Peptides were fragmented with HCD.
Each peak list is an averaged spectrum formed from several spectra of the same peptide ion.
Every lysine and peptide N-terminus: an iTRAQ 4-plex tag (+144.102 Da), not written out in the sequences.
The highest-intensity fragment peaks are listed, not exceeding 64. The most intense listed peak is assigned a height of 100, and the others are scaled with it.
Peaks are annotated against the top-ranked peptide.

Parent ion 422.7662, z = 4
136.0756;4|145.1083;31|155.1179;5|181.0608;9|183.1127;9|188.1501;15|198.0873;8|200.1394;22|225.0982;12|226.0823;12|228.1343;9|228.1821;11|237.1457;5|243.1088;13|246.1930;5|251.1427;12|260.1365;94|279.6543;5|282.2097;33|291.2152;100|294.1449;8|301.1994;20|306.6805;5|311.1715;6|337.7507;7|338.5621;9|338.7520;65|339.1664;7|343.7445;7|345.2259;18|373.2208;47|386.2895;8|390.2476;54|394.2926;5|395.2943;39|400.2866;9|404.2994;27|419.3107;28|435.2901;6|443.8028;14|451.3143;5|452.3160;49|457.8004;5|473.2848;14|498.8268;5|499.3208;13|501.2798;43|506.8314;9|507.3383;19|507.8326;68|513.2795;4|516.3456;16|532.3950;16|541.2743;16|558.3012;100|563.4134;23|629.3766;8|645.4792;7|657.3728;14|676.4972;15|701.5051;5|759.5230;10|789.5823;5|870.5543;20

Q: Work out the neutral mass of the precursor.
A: The expression (m/z − 1.00728) × 4 evaluates to 1687.036 Da.

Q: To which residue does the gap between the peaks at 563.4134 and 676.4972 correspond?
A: Here the gap is 113.0838, a match for leucine or isoleucine (L/I) with its residue mass of 113.0841.

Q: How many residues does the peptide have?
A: 11 residues long.

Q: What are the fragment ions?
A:
mz,ion
145.1083,cleaved tag
200.1394,internal-VQ-CO
228.1343,internal-VQ
243.1088,internal-QN
260.1365,b1
282.2097,y2^2+
291.2152,y1
338.7520,y3^2+
345.2259,a2
373.2208,b2
386.2895,internal-LK
395.2943,y4^2+
443.8028,y5-NH3^2+
452.3160,y5^2+
473.2848,a3
501.2798,b3
507.8326,y6-NH3^2+
516.3456,y6^2+
541.2743,b4-NH3
558.3012,b4
563.4134,y2
629.3766,a5
657.3728,b5
676.4972,y3
789.5823,y4

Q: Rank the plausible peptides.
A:
* DLQGVQNLLKK: 99%

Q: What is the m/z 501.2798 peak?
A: The peak at m/z 501.2798 comes from b3, that is, the first 3 residues (DLQ), charge 1+.